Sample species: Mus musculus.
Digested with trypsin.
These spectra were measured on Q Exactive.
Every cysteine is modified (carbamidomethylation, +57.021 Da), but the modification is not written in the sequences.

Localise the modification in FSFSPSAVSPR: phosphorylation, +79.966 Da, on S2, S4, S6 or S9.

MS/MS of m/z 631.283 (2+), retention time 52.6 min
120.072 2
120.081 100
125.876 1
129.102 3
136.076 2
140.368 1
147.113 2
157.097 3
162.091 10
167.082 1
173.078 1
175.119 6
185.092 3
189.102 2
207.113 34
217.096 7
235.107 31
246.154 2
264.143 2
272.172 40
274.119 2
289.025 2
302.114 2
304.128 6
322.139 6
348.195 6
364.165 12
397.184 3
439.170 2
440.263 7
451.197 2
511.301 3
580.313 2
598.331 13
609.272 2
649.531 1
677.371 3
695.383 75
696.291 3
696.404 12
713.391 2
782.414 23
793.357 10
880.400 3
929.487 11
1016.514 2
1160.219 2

The site is S9, and the peptide is written FSFSPSAVS(ph)PR. The modification must be on S9, not on S6, to fit y3 at 439.170 and y5 at 609.272. y7(2+) at 397.184, y3 at 439.170 and y7 at 793.357 will fit S9 but will not fit S4. b2 at 235.107, y7(2+) at 397.184 and y7 at 793.357 will fit S9 but will not fit S2.

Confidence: firm
Matched peaks: 175.119: y1, 272.172: y2, 439.170: y3, 609.272: y5, 793.357: y7, 397.184: y7(2+), 880.400: y8, 235.107: b2, 440.263: y4-H3PO4, 511.301: y5-H3PO4, 598.331: y6-H3PO4, 695.383: y7-H3PO4, 348.195: y7-H3PO4(2+), 782.414: y8-H3PO4, 929.487: y9-H3PO4, 1016.514: y10-H3PO4, 217.096: b2-H2O, 364.165: b3-H2O, 451.197: b4-H2O, 207.113: a2, 157.097: int. SP-CO, 167.082: int. SP-H2O, 185.092: int. SP, 304.128: int. SFS-H2O, 322.139: int. SFS, 120.081: Imm-F